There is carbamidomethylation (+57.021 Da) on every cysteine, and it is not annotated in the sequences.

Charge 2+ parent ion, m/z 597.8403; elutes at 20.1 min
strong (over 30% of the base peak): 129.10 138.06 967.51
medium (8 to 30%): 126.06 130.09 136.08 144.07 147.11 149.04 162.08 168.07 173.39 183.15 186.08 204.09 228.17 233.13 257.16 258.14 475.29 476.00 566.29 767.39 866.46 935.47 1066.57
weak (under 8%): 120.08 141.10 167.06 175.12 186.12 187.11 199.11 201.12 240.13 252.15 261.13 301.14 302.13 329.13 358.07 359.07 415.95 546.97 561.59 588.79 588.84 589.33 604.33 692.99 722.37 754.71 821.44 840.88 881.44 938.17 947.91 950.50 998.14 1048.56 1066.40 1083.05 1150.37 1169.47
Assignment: KVTVYETVQK
Probability: 0.99
Chemical formula: C54H91N13O17 | Theoretical neutral mass: 1193.6656 Da | Precursor error: +0.4 ppm | Intensity explained: 41% | Cleavages seen: 8 of 9 | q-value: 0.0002 | Order not fixed by the main ion series: V8-Q9
Peaks accounted for: 147.11 (y1) | 475.29 (y4) | 604.33 (y5) | 767.39 (y6) | 866.46 (y7) | 967.51 (y8) | 1066.57 (y9) | 228.17 (b2) | 821.44 (b7) | 1048.56 (b9) | 129.10 (y1-H2O) | 130.09 (y1-NH3) | 257.16 (y2-H2O) | 258.14 (y2-NH3) | 588.84 (precursor-H2O++) | 136.08 (Y immonium)

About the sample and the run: Conditions of this sample: organism: human gut microbiota; material: fecal microbes (stool). Digestion enzyme: trypsin. Acquisition: HCD on Orbitrap Fusion.